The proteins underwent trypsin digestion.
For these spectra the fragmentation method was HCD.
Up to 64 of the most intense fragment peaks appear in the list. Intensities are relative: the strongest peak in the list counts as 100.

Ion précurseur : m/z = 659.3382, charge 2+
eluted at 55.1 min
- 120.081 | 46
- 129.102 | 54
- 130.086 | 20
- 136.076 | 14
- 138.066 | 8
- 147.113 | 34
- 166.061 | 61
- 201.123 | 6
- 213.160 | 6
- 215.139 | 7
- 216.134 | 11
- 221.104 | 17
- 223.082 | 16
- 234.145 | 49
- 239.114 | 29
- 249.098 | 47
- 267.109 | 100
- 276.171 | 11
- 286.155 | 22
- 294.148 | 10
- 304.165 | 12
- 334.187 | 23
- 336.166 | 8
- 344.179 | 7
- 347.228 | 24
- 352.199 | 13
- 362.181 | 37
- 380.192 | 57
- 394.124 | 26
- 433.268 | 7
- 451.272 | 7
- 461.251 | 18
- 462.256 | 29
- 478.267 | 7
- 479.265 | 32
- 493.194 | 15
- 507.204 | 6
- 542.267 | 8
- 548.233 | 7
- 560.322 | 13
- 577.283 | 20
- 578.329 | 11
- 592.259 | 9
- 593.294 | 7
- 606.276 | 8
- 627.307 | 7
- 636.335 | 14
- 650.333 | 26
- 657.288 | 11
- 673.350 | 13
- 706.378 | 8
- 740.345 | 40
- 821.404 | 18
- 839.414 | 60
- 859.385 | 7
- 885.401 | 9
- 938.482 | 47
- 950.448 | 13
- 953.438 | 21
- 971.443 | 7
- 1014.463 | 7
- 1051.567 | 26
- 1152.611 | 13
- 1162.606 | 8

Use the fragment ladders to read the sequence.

Charge 2+ and m/z 659.3382 put the neutral mass of the precursor at 1316.662 Da.

The y series is read from the C-terminus and starts from water plus a proton (19.018):
y1 147.113: +128.095 = K
y2 234.145: +87.032 = S
y3 347.228: +113.083 = L/I
y4 462.256: +115.028 = D
y5 577.283: +115.027 = D
y6 740.345: +163.062 = Y
y7 839.414: +99.069 = V
y8 938.482: +99.068 = V
y9 1051.567: +113.085 = L/I
y10 1152.611: +101.044 = T
Last y ion to whole peptide (MH+): 165.06 = H with the terminal +27.99

The b series is read from the N-terminus and starts from a proton (1.007):
b1 166.061: +165.054 = H with the terminal +27.99
b2 267.109: +101.048 = T
b3 380.192: +113.083 = L/I
b4 479.265: +99.073 = V
b5 578.329: +99.064 = V
b? 971.443: +393.114 = a stretch that the mass alone does not identify
MH+ less water exceeds the last b ion by 328.22, corresponding to a stretch that the mass alone does not identify

[Formyl]-HTLVVYDDLSK matches; calculated mass 1316.661 Da. The mass differences alone cannot distinguish L from I.

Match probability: 90%
Fragment assignments:
147.113  y1+
234.145  y2+
347.228  y3+
462.256  y4+
577.283  y5+
740.345  y6+
839.414  y7+
938.482  y8+
1051.567  y9+
1152.611  y10+
166.061  b1+
267.109  b2+
380.192  b3+
479.265  b4+
578.329  b5+
971.443  b8+
129.102  y1-H2O+
130.086  y1-NH3+
216.134  y2-H2O+
821.404  y7-H2O+
249.098  b2-H2O+
362.181  b3-H2O+
461.251  b4-H2O+
560.322  b5-H2O+
953.438  b8-H2O+
138.066  a1+
239.114  a2+
352.199  a3+
650.333  prec-H2O++
201.123  internal LS
213.160  internal LV
215.139  internal TL
394.124  internal YDD
493.194  internal VYDD
507.204  internal YDDL
136.076  immonium Y